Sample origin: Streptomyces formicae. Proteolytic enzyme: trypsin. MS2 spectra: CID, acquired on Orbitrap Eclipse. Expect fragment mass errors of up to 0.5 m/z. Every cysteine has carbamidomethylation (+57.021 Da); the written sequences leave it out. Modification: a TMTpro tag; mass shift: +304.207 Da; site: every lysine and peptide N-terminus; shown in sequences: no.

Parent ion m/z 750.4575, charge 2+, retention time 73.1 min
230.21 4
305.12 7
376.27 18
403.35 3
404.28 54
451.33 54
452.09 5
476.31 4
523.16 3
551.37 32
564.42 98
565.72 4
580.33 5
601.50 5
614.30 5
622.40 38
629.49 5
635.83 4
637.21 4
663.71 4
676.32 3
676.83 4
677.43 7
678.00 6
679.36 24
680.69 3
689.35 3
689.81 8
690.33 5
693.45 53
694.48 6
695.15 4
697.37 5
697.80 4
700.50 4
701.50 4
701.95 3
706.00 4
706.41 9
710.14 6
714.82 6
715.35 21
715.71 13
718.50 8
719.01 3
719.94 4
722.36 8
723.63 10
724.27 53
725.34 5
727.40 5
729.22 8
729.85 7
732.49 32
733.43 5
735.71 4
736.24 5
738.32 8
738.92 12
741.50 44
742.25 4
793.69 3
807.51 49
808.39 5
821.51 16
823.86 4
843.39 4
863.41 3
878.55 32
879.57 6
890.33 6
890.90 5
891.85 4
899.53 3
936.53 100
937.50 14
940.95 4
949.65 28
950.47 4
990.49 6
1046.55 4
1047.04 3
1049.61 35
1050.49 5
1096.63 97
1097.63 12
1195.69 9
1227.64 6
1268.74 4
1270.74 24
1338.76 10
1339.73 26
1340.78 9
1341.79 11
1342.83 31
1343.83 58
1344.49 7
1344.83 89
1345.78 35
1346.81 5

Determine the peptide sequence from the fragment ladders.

The precursor ion at m/z 750.4575 carries charge 2+, so its neutral mass is 1498.900 Da.

y series, read from the C-terminus, beginning at water plus a proton (19.018):
y1 451.33: +432.31 = K(+304.21)
y2 564.42: +113.09 = L/I
y3 679.36: +114.94 = D
y 807.51: +128.15 = a gap (could be Q, or A + G, in either order)
y 878.55: +71.04 = A
y 949.65: +71.10 = A
y 1096.63: +146.98 = F
Difference between MH+ and the last y ion: 403.28 = V with the terminal +304.21

Starting from a proton (1.007), the b series reads from the N-terminus:
b1 404.28: +403.27 = V with the terminal +304.21
b2 551.37: +147.09 = F
b3 622.40: +71.03 = A
b4 693.45: +71.05 = A
b 821.51: +128.06 = a gap (could be Q, or A + G, in either order)
b 936.53: +115.02 = D
b 1049.61: +113.08 = L/I
What is left from the last b ion to MH+ less water: 432.29 = K(+304.21)

Reading, N- to C-terminus: VFAA[128.06 Da]DLK (unresolved stretches are given as masses). Read L as L or I.

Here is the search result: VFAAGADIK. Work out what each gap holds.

The gap of 128.06 is GA, calculated 128.059.
Peptide mass: 1498.900 Da (calculated).

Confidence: 0.99
Identified fragments: 451.33 (y1), 564.42 (y2), 679.36 (y3), 807.51 (y5), 878.55 (y6), 949.65 (y7), 1096.63 (y8), 404.28 (b1), 551.37 (b2), 622.40 (b3), 693.45 (b4), 821.51 (b6), 936.53 (b7), 1049.61 (b8), 732.49 (b5-H2O), 376.27 (a1), 741.50 (p-H2O(2+)), 694.48 (b4 iso1), 808.39 (y5 iso1), 879.57 (y6 iso1), 937.50 (b7 iso1), 950.47 (y7 iso1), 1050.49 (b8 iso1), 1097.63 (y8 iso1)